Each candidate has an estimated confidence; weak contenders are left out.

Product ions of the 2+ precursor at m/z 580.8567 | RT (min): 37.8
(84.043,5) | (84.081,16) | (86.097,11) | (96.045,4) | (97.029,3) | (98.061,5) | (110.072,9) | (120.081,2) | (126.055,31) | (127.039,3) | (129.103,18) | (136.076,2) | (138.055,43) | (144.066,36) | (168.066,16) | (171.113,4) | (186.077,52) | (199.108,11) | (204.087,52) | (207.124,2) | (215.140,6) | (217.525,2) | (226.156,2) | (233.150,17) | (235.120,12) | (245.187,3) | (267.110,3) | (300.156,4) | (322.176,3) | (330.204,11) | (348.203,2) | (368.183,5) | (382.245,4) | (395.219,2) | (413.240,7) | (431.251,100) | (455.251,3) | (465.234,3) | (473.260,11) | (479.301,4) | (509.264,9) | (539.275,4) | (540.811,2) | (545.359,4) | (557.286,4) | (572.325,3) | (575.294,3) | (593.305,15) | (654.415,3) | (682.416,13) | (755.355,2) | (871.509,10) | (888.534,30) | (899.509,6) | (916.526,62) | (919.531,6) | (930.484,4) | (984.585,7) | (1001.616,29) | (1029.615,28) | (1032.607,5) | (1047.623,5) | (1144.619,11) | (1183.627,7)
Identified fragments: 245.187 y(2)+; 382.245 y(3)+; 479.301 y(4)+; 919.531 y(7)+; 1032.607 y(8)+; 545.359 b(4)+; 682.416 b(5)+; 916.526 b(7)+; 1029.615 b(8)+; 899.509 b(7)-NH3+; 888.534 a(7)+; 1001.616 a(8)+; 84.081 imm(K-NH3); 86.097 imm(L/I); 110.072 imm(H); 120.081 imm(F)
Potential peptides:
1. KLFRHPHII, probability 99%
Modifications: none; Formula: C56H89N17O10; Intensity explained: 29%; Bond coverage: 7 of 8

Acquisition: The origin of the sample is Homo sapiens. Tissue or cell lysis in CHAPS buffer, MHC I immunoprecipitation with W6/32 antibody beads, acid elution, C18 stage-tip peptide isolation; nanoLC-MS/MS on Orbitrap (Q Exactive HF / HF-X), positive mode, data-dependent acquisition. Experimental condition: extract: MHC class I immunoprecipitated peptides. No digest: the peptides were measured without adding a protease.